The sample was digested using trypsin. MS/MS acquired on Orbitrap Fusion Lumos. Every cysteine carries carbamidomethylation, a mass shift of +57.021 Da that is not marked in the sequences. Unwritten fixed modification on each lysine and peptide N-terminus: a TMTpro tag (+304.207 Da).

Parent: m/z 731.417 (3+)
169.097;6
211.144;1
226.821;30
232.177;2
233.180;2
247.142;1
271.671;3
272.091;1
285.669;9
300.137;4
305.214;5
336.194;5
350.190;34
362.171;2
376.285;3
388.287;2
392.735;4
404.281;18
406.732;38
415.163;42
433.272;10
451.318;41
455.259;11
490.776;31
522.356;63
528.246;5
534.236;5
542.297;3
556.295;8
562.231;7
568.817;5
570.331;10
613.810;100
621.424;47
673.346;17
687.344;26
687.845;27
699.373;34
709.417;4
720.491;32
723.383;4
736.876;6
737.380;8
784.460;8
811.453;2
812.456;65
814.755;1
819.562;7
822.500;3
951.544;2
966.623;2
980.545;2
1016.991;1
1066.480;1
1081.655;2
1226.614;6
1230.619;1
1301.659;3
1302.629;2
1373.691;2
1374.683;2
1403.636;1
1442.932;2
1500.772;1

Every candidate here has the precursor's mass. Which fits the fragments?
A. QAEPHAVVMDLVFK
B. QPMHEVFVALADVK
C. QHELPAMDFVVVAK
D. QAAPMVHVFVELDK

C
Compare the matched b and y ions: 3 for A, 2 for B, 23 for C and 2 for D.

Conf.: confident
Annotated peaks: b8^2 (613.810), b4 (812.456), y2 (522.356), y3 (621.424), internal PAMD (415.163), y1 (451.318), b4^2 (406.732), b3 (699.373), b3^2 (350.190), y4 (720.491), b6^2 (490.776), b9^2 M+1 (687.845), b9^2 (687.344), b5^2 (455.259), b1 (433.272), b2 (570.331), b2^2 (285.669), b7^2 (556.295), b10^2 M+1 (737.380), a4 (784.460), internal PAMDF (562.231), y5 (819.562), internal PA (169.097), b8 (1226.614), b10^2 (736.876), intact tag (305.214), internal PAM (300.137), b6 (980.545), internal DFV (362.171), y7 (1081.655), y6 (966.623), b9 (1373.691), internal LP (211.144), internal FV (247.142)